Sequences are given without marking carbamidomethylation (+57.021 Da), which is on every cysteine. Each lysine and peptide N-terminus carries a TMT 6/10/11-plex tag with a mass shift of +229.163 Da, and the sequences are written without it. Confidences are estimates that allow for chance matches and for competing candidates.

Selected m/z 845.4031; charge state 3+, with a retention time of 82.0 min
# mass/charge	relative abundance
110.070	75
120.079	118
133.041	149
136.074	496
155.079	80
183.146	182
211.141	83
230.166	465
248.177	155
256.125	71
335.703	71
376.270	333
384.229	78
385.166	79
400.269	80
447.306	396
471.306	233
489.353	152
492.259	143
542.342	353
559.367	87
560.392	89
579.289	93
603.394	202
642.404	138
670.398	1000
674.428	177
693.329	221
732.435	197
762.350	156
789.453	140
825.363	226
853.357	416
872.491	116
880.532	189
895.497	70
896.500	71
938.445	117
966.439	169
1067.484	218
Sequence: FDSNCITPGTEFM[+15.9949]DNLAK 99%
PTMs: oxidation on M13 | Theoretical neutral mass: 2533.2235 Da | Explained intensity: 47% | Cleavages seen: 11 of 17 | Observed mass: 2533.187 Da | Order not shown by the fragments: F1-D2, P8-M13
Assigned peaks: 376.27 = y1, 447.31 = y2, 560.39 = y3, 674.43 = y4, 789.45 = y5, 492.26 = b2, 579.29 = b3, 693.33 = b4, 853.36 = b5, 966.44 = b6, 1067.48 = b7, 872.49 = y6-CH4SO, 825.36 = a5, 938.45 = a6, 256.13 = TPG internal, 385.17 = PGTE internal, 120.08 = imm F, 133.04 = imm C(cam), 230.17 = whole tag

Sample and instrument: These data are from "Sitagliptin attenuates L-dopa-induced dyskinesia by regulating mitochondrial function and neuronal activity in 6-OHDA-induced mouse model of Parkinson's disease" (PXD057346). The sample is from Mus musculus. Experimental condition: run type: fraction series; material: striatum; mixed conditions: vehicle + L-dopa and sitagliptin + L-dopa; fraction: fraction 01. Digestion was done with trypsin. Peptides were fragmented with HCD and the spectra were recorded on Orbitrap Exploris 240.